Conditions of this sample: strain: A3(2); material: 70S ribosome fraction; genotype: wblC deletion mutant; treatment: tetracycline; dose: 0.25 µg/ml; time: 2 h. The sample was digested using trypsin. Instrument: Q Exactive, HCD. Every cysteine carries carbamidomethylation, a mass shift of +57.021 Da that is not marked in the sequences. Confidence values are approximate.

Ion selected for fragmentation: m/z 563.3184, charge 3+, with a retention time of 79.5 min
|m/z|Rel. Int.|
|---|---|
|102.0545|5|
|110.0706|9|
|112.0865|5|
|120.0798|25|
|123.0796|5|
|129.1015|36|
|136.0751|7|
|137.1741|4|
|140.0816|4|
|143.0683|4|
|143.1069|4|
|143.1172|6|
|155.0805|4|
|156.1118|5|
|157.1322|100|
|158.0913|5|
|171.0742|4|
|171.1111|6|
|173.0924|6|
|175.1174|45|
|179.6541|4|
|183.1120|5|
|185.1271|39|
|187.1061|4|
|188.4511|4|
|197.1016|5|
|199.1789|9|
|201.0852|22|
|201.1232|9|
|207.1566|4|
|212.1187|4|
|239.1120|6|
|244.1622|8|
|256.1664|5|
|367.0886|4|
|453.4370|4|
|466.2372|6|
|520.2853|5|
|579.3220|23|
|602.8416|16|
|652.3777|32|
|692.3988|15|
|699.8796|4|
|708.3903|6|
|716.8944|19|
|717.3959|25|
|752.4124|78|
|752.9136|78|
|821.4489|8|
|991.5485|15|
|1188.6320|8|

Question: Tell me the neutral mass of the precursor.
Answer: Neutral mass: 1686.933 Da; formula: (m/z − 1.00728) × 3.

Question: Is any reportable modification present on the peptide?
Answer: Modifications to report: none.

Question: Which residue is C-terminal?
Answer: Arginine [R].

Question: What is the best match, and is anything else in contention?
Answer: ALAEVGRGLELGSFIR (99%)

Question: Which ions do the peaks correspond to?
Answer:
| m/z | ion |
|---|---|
| 157.1322 | a2 |
| 752.9136 | y14++ iso1 |
| 752.4124 | y14++ |
| 175.1174 | y1 |
| 185.1271 | b2 |
| 652.3777 | y12++ |
| 120.0798 | F immonium |
| 717.3959 | y13++ iso1 |
| 579.3220 | y5 |
| 201.0852 | int. AE |
| 716.8944 | y13++ |
| 602.8416 | y11++ |
| 991.5485 | y9 |
| 692.3988 | y6 |
| 821.4489 | y7 |
| 171.1111 | int. GL |
| 708.3903 | y13-NH3++ |
| 143.1172 | int. GL-CO |
| 173.0924 | int. AE-CO |
| 256.1664 | b3 |
| 158.0913 | y1-NH3 |
| 102.0545 | E immonium |
| 112.0865 | R-NH3 immonium |

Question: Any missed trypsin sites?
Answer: 1 skipped, after R7.

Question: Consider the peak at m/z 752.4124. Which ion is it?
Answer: The peak at m/z 752.4124 is assigned to y14++, which represents the last 14 residues (AEVGRGLELGSFIR), charge 2+.

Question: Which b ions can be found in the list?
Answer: b2 and b3.